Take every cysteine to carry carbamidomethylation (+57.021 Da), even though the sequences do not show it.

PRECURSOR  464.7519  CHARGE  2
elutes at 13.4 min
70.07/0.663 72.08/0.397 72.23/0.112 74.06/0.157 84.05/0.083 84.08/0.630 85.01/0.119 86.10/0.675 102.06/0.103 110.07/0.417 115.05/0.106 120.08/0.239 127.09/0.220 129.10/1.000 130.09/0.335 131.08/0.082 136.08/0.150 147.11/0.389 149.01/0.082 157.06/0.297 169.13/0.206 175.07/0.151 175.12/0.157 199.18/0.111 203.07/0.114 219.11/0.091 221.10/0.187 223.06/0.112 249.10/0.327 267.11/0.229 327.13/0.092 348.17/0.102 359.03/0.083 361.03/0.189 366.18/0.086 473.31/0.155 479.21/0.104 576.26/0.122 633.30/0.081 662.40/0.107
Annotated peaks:
129.10: y1-H2O
86.10: L/I immonium
84.08: K-NH3 immonium
110.07: H immonium
72.08: V immonium
147.11: y1
130.09: y1-NH3
249.10: b2-H2O
267.11: b2
74.06: T immonium
662.40: y6
479.21: b4-H2O
102.06: a1
348.17: b3-H2O
366.18: b3
84.05: E-H2O immonium
Peptide candidates:
  EHVMATLK 0.90
Modified residues: none
Mass error: +4.8 ppm
Explained intensity: 57%
Protein match: ATP synthase epsilon chain (atpC, Q1Q3G9)
Location: 116-123
Precursor neutral mass: 927.489 Da
Stretches of unproven order: E1-H2, M4-L7

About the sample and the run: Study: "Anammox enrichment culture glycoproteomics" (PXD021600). The study covers Candidatus Kuenenia stuttgartensis and Candidatus Brocadia sapporoensis. Sample conditions: material: enrichment culture biomass. Protein cleavage by trypsin. Run on Q Exactive, fragmented with HCD.